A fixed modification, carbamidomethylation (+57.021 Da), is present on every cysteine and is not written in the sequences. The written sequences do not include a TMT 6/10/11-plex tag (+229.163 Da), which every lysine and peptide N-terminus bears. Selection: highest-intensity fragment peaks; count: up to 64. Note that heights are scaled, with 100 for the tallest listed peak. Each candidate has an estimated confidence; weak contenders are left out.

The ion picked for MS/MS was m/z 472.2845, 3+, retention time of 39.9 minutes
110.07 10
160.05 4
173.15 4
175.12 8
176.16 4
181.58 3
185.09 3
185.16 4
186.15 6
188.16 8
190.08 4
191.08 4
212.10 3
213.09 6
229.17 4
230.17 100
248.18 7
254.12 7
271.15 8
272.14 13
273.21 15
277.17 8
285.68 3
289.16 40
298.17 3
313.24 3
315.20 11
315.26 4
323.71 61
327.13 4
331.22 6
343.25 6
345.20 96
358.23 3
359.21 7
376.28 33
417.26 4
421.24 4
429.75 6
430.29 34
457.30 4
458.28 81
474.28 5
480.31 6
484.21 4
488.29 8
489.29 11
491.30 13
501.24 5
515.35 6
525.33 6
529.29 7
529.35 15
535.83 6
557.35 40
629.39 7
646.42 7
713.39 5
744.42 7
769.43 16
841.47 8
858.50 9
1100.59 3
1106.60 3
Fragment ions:
376.28 y1
646.42 y3
323.71 y3^2
858.50 y5
429.75 y5^2
535.83 y7^2
345.20 b1
458.28 b2
557.35 b3
769.43 b5
515.35 y2-NH3
629.39 y3-NH3
315.20 y3-NH3^2
744.42 y4-NH3
841.47 y5-NH3
421.24 y5-NH3^2
430.29 a2
529.35 a3
185.09 internal-PD-CO
213.09 internal-PD
271.15 internal-NR
327.13 internal-PDN
230.17 tag ion
Candidate: DLVPDNRK
P(correct): 95%
Alternatives: n/a
Chemical formula: C56[13C]8H109N15[15N]2O18
Mass error: -2.0 ppm
Explained intensity: 68%
Protein: RNA transcription, translation and transport factor protein (RTRAF, Q9CQE8)
Position in protein: 101-108
Observed mass: 1413.832 Da
Residues the ladder does not order: P4-D5, N6-R7

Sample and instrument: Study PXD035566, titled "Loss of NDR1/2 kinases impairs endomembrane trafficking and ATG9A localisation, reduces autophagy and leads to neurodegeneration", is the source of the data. Derived from Mus musculus. The enzyme used for digestion was trypsin. Which instrument and fragmentation? Orbitrap Eclipse and HCD.